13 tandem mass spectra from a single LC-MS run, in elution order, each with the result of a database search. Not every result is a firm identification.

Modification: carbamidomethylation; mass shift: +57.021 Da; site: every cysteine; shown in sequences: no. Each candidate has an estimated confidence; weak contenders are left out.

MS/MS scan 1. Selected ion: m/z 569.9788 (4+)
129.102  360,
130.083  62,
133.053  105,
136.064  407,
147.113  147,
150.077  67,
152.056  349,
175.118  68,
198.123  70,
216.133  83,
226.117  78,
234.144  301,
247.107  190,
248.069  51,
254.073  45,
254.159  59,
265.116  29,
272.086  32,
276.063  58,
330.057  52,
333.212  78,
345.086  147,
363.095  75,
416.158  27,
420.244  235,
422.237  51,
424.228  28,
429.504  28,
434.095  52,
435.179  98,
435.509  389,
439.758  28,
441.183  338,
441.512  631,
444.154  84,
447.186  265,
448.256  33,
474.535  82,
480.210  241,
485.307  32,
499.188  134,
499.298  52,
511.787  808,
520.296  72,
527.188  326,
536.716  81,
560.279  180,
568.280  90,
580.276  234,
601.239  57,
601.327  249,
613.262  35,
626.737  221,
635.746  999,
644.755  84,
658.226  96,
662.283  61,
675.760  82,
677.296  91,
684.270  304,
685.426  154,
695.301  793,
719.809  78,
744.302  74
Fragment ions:
147.113 → y1 +K
234.144 → y2 +S
333.212 → y3 +V
420.244 → y4 +S
580.276 → y5 +C
695.301 → y6 +D
129.102 → y1-18
216.133 → y2-18
677.296 → y6-18
527.188 → b4-18
658.226 → b5-18
536.716 → b9-98(2+)
601.239 → b10-98(2+)
644.755 → b11-98(2+)
265.116 → a2
345.086 → int. DCS-18
363.095 → int. DCS
416.158 → int. YDH
Candidates, best first: {"EYDHMNGS[Phospho]RESPVDCSVSK": "likely, 70%", "EYDHMNGSRES[Phospho]PVDCSVSK": "unlikely, 30%"}
Protein match: Friend leukemia integration 1 transcription factor (FLI1, Q01543) | Precursor neutral mass: 2275.886 Da

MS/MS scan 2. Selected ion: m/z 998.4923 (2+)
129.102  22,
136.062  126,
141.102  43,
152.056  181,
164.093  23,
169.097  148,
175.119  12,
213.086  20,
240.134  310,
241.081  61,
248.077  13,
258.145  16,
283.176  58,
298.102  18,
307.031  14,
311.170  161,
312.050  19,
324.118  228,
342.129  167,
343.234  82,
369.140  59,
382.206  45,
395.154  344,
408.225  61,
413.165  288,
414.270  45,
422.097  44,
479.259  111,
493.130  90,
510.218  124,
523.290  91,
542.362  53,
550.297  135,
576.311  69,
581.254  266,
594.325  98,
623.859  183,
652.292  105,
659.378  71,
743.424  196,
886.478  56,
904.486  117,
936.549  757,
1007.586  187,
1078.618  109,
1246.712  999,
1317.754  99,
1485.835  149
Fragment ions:
343.234 → y3 +PVK
414.270 → y4 +A
542.362 → y5 +K
936.549 → y9
1007.586 → y10 +A
1078.618 → y11 +A
1246.712 → y13 +PA
623.859 → y13(2+)
1317.754 → y14 +A
659.378 → y14(2+)
1485.835 → y16 +PA
743.424 → y16(2+)
129.102 → y1-18
241.081 → b2-98
342.129 → b3-98
422.097 → b3-18
413.165 → b4-98
493.130 → b4-18
510.218 → b5-98
581.254 → b6-98
652.292 → b7-98
141.102 → int. AP-28
169.097 → int. AP
240.134 → int. APA
258.145 → int. EK
311.170 → int. APAA
408.225 → int. PAAPA
479.259 → int. PAAPAA
523.290 → int. PPAEK
594.325 → int. PPAEKA
Candidates, best first: {"[Acetyl]-S[Phospho]ETAPAAPAAAPPAEKAPVK": "probable, 95%"}
Bonds covered: 9 of 19 | Protein match: Histone H1.2 (H1-2, P16403) | Precursor neutral mass: 1994.970 Da | Residues the ladder does not order: S1-A4, P5-A6, P8-A9, P12-E15, P18-K20

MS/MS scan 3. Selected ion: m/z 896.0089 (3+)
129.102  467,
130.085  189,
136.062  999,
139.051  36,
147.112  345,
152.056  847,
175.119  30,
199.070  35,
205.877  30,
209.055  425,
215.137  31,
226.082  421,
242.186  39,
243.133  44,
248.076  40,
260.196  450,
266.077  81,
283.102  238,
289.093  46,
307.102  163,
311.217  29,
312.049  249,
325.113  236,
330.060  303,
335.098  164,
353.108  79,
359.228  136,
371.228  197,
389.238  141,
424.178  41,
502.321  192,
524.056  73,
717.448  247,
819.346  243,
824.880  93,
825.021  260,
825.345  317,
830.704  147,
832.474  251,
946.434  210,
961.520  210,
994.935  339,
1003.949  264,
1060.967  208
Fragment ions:
147.112 → y1 +K
260.196 → y2 +L
389.238 → y3 +E
502.321 → y4 +I
717.448 → y6 +SK
359.228 → y6(2+)
832.474 → y7 +D
961.520 → y8 +E
825.345 → y13(2+)
226.082 → b2 +[Gln->pyro-Glu]-QN
283.102 → b3 +G
129.102 → y1-18
130.085 → y1-17
242.186 → y2-18
371.228 → y3-18
209.055 → b2-17
266.077 → b3-17
353.108 → b4-17
215.137 → int. IE-28
243.133 → int. IE
Candidates, best first: {"[Gln->pyro-Glu]-QNGSNDS[Phospho]DRYS[Phospho]DNEEDSKIELK": "unlikely, 35%", "[Gln->pyro-Glu]-QNGSNDSDRY[Phospho]S[Phospho]DNEEDSKIELK": "unlikely, 20%", "[Gln->pyro-Glu]-QNGSNDS[Phospho]DRY[Phospho]SDNEEDSKIELK": "unlikely, 15%", "[Gln->pyro-Glu]-QNGS[Phospho]NDSDRYS[Phospho]DNEEDSKIELK": "unlikely, 10%"}
Precursor neutral mass: 2685.005 Da

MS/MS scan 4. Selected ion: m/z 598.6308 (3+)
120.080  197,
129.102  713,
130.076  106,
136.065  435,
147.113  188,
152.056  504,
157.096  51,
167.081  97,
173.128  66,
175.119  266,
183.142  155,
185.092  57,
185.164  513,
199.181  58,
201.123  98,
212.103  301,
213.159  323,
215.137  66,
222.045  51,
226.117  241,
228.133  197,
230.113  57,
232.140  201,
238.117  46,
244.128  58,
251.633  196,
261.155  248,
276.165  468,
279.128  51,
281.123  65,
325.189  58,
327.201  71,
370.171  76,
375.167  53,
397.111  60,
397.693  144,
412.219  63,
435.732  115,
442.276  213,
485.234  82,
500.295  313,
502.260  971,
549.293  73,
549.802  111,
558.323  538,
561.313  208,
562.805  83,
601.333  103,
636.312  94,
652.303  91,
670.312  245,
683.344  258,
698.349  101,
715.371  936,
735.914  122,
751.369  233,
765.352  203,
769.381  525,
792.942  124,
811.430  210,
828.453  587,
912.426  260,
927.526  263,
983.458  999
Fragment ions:
175.119 → y1 +R
276.165 → y2 +T
502.260 → y4 +PE
251.633 → y4(2+)
601.333 → y5 +V
715.371 → y6 +N
828.453 → y7 +L
927.526 → y8 +V
397.111 → b3 +S[Phospho]TQ
130.076 → y2-17(2+)
485.234 → y4-17
698.349 → y6-17
811.430 → y7-17
370.171 → b4-98
670.312 → b7-98
769.381 → b8-98
226.117 → int. AAT-18
244.128 → int. AAT
327.201 → int. QVV
Candidates, best first: {"S[Phospho]TQAATQVVLNVPETR": "likely, 65%", "ST[Phospho]QAATQVVLNVPETR": "unlikely, 30%"}
Protein match: Mitochondrial-processing peptidase subunit beta (PMPCB, O75439) | Precursor neutral mass: 1792.871 Da

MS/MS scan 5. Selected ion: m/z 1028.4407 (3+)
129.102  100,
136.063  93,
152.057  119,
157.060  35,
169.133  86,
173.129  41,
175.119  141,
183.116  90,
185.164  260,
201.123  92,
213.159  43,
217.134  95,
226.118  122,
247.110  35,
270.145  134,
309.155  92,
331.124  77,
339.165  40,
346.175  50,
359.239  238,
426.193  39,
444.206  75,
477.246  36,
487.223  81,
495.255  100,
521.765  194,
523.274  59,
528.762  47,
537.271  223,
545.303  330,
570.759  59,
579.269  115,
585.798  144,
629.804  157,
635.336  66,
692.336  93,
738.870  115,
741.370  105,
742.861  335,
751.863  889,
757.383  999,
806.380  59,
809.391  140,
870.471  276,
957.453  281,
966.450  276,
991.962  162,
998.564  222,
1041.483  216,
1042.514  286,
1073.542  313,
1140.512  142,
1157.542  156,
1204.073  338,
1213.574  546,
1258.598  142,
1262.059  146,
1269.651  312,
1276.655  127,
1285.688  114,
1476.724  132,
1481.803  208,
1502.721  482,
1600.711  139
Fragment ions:
175.119 → y1 +R
359.239 → y3 +LA
545.303 → y5 +AD
757.383 → y7 +PD
870.471 → y8 +L
998.564 → y9 +K
1276.655 → y11 +YD
1476.724 → y13 +AE
738.870 → y13(2+)
201.123 → b2 +LS
966.450 → y18-98(2+)
270.145 → b3-18
444.206 → b5-18
173.129 → a2
226.118 → int. PGA
Candidates, best first: {"LSSSSPGATVS[Phospho]PS[Phospho]SSDAEYDKLPDADLAR": "unlikely, 15%", "LSSSSPGATVS[Phospho]PSS[Phospho]SDAEYDKLPDADLAR": "unlikely, 15%", "LSSSS[Phospho]PGATVSPS[Phospho]SSDAEYDKLPDADLAR": "unlikely, 10%", "LSSSS[Phospho]PGATVSPSS[Phospho]SDAEYDKLPDADLAR": "unlikely, 10%"}
Precursor neutral mass: 3082.300 Da

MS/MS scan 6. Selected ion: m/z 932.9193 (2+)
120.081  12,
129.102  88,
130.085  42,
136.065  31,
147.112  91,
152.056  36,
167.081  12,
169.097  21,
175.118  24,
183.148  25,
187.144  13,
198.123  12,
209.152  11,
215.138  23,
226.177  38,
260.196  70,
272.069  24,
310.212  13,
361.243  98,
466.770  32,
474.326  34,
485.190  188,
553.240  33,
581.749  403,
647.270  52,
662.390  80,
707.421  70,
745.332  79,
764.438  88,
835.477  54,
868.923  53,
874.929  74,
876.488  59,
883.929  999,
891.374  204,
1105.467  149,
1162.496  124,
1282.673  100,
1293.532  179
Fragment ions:
147.112 → y1 +K
260.196 → y2 +L
361.243 → y3 +T
474.326 → y4 +I
662.390 → y6 +GM
876.488 → y8 +VD
1282.673 → y12
129.102 → y1-18
130.085 → y1-17
272.069 → b2-98
485.190 → b4-98
891.374 → b8-98
1105.467 → b10-98
553.240 → b10-98(2+)
1162.496 → b11-98
581.749 → b11-98(2+)
1293.532 → b12-98
647.270 → b12-98(2+)
883.929 → precursor-98(2+)
187.144 → int. IT-28
215.138 → int. IT
Candidates, best first: {"[Acetyl]-S[Phospho]CGRPPPDVDGMITLK": "confident, 99%"}
Bonds covered: 7 of 15 | Protein match: Serine/arginine-rich splicing factor 8 (SRSF8, Q9BRL6) | Precursor neutral mass: 1863.824 Da | Residues the ladder does not order: S1-R4, P5-D8, V9-D10, G11-M12

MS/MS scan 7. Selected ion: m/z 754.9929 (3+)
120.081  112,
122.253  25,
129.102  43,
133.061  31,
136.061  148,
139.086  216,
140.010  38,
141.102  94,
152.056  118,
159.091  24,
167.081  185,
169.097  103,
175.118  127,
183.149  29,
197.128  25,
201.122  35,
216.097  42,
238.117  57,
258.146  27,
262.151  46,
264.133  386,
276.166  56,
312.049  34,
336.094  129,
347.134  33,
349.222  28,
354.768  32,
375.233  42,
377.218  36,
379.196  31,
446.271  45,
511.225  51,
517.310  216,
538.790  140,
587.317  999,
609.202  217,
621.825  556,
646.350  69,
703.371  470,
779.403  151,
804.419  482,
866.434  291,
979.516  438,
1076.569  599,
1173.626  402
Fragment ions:
175.118 → y1 +R
262.151 → y2 +S
375.233 → y3 +I
446.271 → y4 +A
517.310 → y5 +A
646.350 → y6 +E
703.371 → y7 +G
804.419 → y8 +T
216.097 → b3 +AGS
609.202 → b6-18
379.196 → int. PPPS
120.081 → imm F
Candidates, best first: {"AGSPFS[Phospho]PPPSSSS[Phospho]LTGEAAISR": "unlikely, 25%", "AGSPFS[Phospho]PPPSSS[Phospho]SLTGEAAISR": "unlikely, 25%", "AGSPFS[Phospho]PPPSS[Phospho]SSLTGEAAISR": "unlikely, 15%", "AGSPFS[Phospho]PPPS[Phospho]SSSLTGEAAISR": "unlikely, 10%"}
Precursor neutral mass: 2261.957 Da

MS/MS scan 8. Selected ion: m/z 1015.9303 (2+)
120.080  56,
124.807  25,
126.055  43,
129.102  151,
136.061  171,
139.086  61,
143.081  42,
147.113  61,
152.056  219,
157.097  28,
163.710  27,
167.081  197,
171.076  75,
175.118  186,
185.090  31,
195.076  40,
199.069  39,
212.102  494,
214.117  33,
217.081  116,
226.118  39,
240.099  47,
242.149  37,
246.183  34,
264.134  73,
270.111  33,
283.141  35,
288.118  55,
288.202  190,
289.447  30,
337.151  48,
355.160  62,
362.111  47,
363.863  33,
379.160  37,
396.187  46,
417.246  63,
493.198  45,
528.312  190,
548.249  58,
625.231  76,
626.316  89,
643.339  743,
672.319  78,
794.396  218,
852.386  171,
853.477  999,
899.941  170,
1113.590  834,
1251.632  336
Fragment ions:
175.118 → y1 +R
288.202 → y2 +I
417.246 → y3 +E
643.339 → y5 +PE
853.477 → y7 +PL
1113.590 → y9 +PY
212.102 → b2 +PN
396.187 → b4 +PS
626.316 → y5-17
195.076 → b2-17
379.160 → b4-17
157.097 → int. PS-28
167.081 → int. PS-18
185.090 → int. PS
Candidates, best first: {"PNPSS[Phospho]TSS[Phospho]PYPLPEEIR": "possible, 50%", "PNPSST[Phospho]SS[Phospho]PYPLPEEIR": "unlikely, 20%", "PNPSSTS[Phospho]S[Phospho]PYPLPEEIR": "unlikely, 15%"}
Protein match: Src kinase-associated phosphoprotein 2 (SKAP2, O75563) | Precursor neutral mass: 2029.846 Da

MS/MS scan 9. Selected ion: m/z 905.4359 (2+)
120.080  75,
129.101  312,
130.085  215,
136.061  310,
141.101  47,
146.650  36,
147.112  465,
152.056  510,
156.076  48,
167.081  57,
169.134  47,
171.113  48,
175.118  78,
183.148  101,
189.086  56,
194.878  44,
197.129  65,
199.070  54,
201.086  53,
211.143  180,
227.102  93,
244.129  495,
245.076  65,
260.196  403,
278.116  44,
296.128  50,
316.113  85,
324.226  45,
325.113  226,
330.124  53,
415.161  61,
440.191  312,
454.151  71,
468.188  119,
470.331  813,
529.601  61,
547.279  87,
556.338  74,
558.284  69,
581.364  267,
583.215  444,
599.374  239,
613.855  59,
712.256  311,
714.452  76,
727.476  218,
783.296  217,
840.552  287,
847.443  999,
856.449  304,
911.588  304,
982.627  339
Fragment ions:
147.112 → y1 +K
260.196 → y2 +I
470.331 → y4 +PI
599.374 → y5 +E
840.552 → y7 +LK
911.588 → y8 +A
982.627 → y9 +A
556.338 → y10(2+) +E
613.855 → y11(2+) +D
129.101 → y1-18
130.085 → y1-17
581.364 → y5-18
415.161 → b4-98
856.449 → precursor-98(2+)
183.148 → int. PI-28
201.086 → int. EA
211.143 → int. PI
227.102 → int. EP
245.076 → int. DE
316.113 → int. ADE
324.226 → int. PII
120.080 → imm F
Candidates, best first: {"[Gln->pyro-Glu]-QFSS[Phospho]ADEAALKEPIIK": "likely, 70%", "[Gln->pyro-Glu]-QFS[Phospho]SADEAALKEPIIK": "unlikely, 30%"}
Protein match: Methylcrotonoyl-CoA carboxylase beta chain, mitochondrial (MCCC2, Q9HCC0) | Precursor neutral mass: 1808.857 Da

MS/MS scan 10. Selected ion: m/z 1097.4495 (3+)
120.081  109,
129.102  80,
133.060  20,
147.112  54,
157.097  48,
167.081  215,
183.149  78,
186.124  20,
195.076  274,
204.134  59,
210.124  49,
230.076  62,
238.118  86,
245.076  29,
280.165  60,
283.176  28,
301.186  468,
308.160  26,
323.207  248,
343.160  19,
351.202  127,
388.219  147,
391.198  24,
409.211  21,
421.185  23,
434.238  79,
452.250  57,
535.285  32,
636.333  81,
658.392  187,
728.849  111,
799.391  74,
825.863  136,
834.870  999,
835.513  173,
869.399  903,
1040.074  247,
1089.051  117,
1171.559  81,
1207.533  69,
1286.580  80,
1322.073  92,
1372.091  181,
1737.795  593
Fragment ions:
147.112 → y1 +K
204.134 → y2 +G
301.186 → y3 +P
388.219 → y4 +S
535.285 → y5 +F
636.333 → y6 +T
799.391 → y7 +Y
1171.559 → y10 +KDE
1286.580 → y11 +D
728.849 → y13(2+) +GL
129.102 → y1-18
186.124 → y2-18
283.176 → y3-18
391.198 → y7-18(2+)
1737.795 → y16-98
869.399 → y16-98(2+)
1207.533 → y22-98(2+)
1322.073 → y24-98(2+)
238.118 → b3-98
351.202 → b4-98
452.250 → b5-98
230.076 → int. ND
245.076 → int. ED
120.081 → imm F
Candidates, best first: {"AS[Phospho]PITNDGEDEFVPS[Phospho]DGLDKDEYTFSPGK": "confident, 98%"}
Bonds covered: 10 of 28 | Protein match: DNA topoisomerase 2-beta (TOP2B, Q02880) | Precursor neutral mass: 3289.327 Da | Residues the ladder does not order: A1-D16, G17-L18, K20-E22

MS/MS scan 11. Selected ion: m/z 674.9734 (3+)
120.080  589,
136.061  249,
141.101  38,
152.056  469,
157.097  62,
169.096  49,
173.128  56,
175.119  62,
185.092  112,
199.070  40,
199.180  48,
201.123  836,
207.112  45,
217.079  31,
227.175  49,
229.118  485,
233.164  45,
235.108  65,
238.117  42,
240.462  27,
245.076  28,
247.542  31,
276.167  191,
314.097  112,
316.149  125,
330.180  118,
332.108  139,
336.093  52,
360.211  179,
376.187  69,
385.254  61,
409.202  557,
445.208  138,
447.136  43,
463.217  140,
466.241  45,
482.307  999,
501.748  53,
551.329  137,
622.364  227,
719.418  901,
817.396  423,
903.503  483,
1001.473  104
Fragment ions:
175.119 → y1 +R
385.254 → y3 +PL
482.307 → y4 +P
817.396 → y7 +PAS[Phospho]
409.202 → y7(2+)
1001.473 → y9 +PS
229.118 → b2 +DL
376.187 → b3 +F
463.217 → b4 +S
551.329 → y5-98
276.167 → y5-98(2+)
316.149 → y5-18(2+)
622.364 → y6-98
719.418 → y7-98
360.211 → y7-98(2+)
903.503 → y9-98
445.208 → b4-18
201.123 → a2
141.101 → int. PA-28
157.097 → int. PS-28
169.096 → int. PA
185.092 → int. PS
199.070 → int. SE-18
207.112 → int. FS-28
217.079 → int. SE
235.108 → int. FS
245.076 → int. ED
314.097 → int. DSE-18
332.108 → int. DSE
336.093 → int. PAS[Phospho]
447.136 → int. DSED
120.080 → imm F
Candidates, best first: {"DLFSLDSEDPSPAS[Phospho]PPLR": "confident, 99%"}
Bonds covered: 8 of 17 | Protein match: PAXIP1-associated glutamate-rich protein 1 (PAGR1, Q9BTK6) | Precursor neutral mass: 2021.898 Da | Residues the ladder does not order: D1-L2, L5-D9, P10-S11, P12-S14, P16-L17

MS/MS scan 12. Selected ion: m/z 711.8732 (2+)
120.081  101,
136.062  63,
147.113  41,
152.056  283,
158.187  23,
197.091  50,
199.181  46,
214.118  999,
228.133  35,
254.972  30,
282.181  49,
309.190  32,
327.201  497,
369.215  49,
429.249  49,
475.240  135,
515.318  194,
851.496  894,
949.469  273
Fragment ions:
147.113 → y1 +K
515.318 → y5
949.469 → y9
475.240 → y9(2+)
214.118 → b2 +VN
327.201 → b3 +L
851.496 → y9-98
197.091 → b2-17
309.190 → b3-18
228.133 → int. NL
369.215 → int. PSAL
120.081 → imm F
Candidates, best first: {"VNLFPGLS[Phospho]PSALK": "probable, 90%"}
Bonds covered: 5 of 12 | Protein match: 182 kDa tankyrase-1-binding protein (TNKS1BP1, Q9C0C2) | Precursor neutral mass: 1421.732 Da | Residues the ladder does not order: V1-N2, P5-S8, P9-L12

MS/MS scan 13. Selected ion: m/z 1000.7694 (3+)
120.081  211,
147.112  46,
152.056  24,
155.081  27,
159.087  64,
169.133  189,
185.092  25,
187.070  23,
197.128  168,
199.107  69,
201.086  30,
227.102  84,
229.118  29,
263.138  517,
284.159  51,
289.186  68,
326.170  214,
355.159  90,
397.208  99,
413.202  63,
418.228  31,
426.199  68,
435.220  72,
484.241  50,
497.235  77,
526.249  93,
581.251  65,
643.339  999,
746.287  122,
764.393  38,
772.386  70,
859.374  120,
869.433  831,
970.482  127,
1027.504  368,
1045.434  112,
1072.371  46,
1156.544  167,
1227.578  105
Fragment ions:
147.112 → y1 +K
289.186 → y3 +AA
418.228 → y4 +E
643.339 → y7 +PGA
772.386 → y8 +E
869.433 → y9 +P
435.220 → y9(2+)
970.482 → y10 +T
1027.504 → y11 +G
1156.544 → y12 +E
1227.578 → y13 +A
1072.371 → b8
746.287 → b6-98
859.374 → b7-98
1045.434 → b9-98
155.081 → int. PG
169.133 → int. PV-28
185.092 → int. SP
187.070 → int. DA
197.128 → int. PV
199.107 → int. TP
201.086 → int. EA
227.102 → int. PE
229.118 → int. ID
284.159 → int. SPV
326.170 → int. PVE
355.159 → int. EPGA
397.208 → int. PVEA
413.202 → int. SPVE
426.199 → int. PGAEA
497.235 → int. PGAEAA
526.249 → int. PVEAE
581.251 → int. PEPGAE
120.081 → imm F
Candidates, best first: {"WNS[Phospho]NDFIDAFASPVEAEGTPEPGAEAAK": "confident, 98%"}
Bonds covered: 11 of 27 | Protein match: Membrane-associated phosphatidylinositol transfer protein 1 (PITPNM1, O00562) | Precursor neutral mass: 2999.286 Da | Residues the ladder does not order: W1-D8, A9-E15, P22-A24

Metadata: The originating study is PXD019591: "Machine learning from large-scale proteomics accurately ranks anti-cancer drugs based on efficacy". Sample species: Homo sapiens. Experimental condition: material: cancer cell line. Enzymatic digestion was performed using trypsin. Spectra from Q Exactive Plus.